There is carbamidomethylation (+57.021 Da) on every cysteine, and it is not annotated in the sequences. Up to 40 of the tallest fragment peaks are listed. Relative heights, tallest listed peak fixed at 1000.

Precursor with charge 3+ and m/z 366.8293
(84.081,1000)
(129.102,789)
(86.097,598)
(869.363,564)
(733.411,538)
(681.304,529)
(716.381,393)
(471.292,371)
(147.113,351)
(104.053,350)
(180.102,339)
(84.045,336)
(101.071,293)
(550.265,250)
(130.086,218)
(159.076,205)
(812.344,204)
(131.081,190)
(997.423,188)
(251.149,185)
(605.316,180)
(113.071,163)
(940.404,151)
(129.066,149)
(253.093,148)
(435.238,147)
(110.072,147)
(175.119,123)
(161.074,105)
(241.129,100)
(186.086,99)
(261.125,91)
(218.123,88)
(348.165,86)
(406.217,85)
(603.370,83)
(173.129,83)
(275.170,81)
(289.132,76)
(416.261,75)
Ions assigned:
imm. K-NH3 84.081
imm. M 104.053
y1-H2O 129.102
y1-NH3 130.086
a2 131.081
y1 147.113
b2 159.076
internal GAG 186.086
y3++ 218.123
y3 435.238
y4 550.265
y5 681.304
y6 812.344
y7 869.363
y8 940.404
y9 997.423
Plausible peptides: {"TGAGMMDCKK": 0.99}
Chemical formula: C42H75N13O15S3 | Monoisotopic mass: 1097.4668 Da | Precursor mass error: -0.6 ppm | Share of listed intensity explained: 52% | Bonds covered: 8 of 9 | Precursor neutral mass: 1097.466 Da

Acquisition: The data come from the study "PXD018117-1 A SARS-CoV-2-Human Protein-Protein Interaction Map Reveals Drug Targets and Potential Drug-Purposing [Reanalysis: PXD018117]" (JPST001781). The protein sample was treated with trypsin for digestion. The instrument used was Q Exactive Plus.